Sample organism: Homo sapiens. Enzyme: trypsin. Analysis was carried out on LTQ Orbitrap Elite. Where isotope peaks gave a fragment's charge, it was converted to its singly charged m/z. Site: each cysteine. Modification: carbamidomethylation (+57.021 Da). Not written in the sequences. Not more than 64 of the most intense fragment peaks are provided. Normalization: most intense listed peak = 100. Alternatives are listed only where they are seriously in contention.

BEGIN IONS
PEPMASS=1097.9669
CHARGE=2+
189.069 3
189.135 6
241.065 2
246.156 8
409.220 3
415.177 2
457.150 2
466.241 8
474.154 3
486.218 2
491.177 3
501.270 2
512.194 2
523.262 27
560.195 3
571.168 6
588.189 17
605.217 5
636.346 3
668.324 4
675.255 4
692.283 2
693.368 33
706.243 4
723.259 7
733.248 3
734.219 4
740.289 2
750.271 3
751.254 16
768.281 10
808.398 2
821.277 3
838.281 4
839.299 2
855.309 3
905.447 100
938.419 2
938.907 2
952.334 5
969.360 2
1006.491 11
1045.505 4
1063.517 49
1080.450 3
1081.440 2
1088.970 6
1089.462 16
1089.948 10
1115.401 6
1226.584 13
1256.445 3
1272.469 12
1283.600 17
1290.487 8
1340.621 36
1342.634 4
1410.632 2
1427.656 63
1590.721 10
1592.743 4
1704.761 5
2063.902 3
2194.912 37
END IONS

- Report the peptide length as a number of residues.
  22 amino acid residues.

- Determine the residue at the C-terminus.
  Arginine, R.

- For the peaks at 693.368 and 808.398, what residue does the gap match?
  A difference of 115.030 is observed; it matches aspartate (D), residue mass 115.027.

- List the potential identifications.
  {"MGMGNNYSGGYGTPDGLGGYGR[+14.0157]": "strong, 90%"}

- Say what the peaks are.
  189.14,y1+
246.16,y2+
409.22,y3+
466.24,y4+
523.26,y5+
636.35,y6+
693.37,y7+
808.40,y8+
905.45,y9+
1006.49,y10+
1063.52,y11+
1226.58,y12+
1283.60,y13+
1340.62,y14+
1427.66,y15+
1590.72,y16+
1704.76,y17+
938.42,y19++
2063.90,y21+
189.07,b2+
491.18,b5+
605.22,b6+
768.28,b7+
855.31,b8+
969.36,b10+
1290.49,b13+
1045.51,y11-H2O+
1410.63,y15-NH3+
588.19,b6-NH3+
750.27,b7-H2O+
751.25,b7-NH3+
838.28,b8-NH3+
952.33,b10-NH3+
1115.40,b11-NH3+
1272.47,b13-H2O+
740.29,a7+
1088.97,parent-H2O++
1089.46,parent-NH3++

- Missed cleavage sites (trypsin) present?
  None.

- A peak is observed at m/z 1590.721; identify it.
  The identity of the m/z 1590.721 peak is y16+: the last 16 residues (YSGGYGTPDGLGGYGR), charge 1+.

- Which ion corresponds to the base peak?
  m/z: 905.447 | Ion: y9+ | Description: the last 9 residues (PDGLGGYGR), charge 1+